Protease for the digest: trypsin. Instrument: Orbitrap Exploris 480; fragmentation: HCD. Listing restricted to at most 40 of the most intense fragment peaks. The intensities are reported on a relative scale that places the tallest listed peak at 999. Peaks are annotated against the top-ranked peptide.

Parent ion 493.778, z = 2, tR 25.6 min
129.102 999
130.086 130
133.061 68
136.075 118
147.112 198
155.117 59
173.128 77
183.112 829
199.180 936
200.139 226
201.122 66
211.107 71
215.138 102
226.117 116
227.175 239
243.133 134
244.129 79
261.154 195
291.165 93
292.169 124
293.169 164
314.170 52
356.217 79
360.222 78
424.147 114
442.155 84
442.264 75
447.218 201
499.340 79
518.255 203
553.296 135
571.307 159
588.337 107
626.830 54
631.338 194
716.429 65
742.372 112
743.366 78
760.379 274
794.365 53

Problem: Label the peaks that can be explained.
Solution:
ion	m/z
y1 +N	133.061
y4 +KEG	447.218
y5 +A	518.255
y6 +L	631.338
y7 +E	760.379
b2 +II	227.175
b3 +E	356.217
y7-H2O	742.372
a2	199.180
internal ELA	314.170
internal ELAK	442.264

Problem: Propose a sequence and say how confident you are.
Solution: IIELAKEGN, 99%

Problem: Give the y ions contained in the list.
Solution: y1, y4, y5, y6 and y7.

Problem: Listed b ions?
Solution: b2 and b3.

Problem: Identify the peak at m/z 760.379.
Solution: The m/z 760.379 peak is y7, meaning the last 7 residues (ELAKEGN), charge 1+.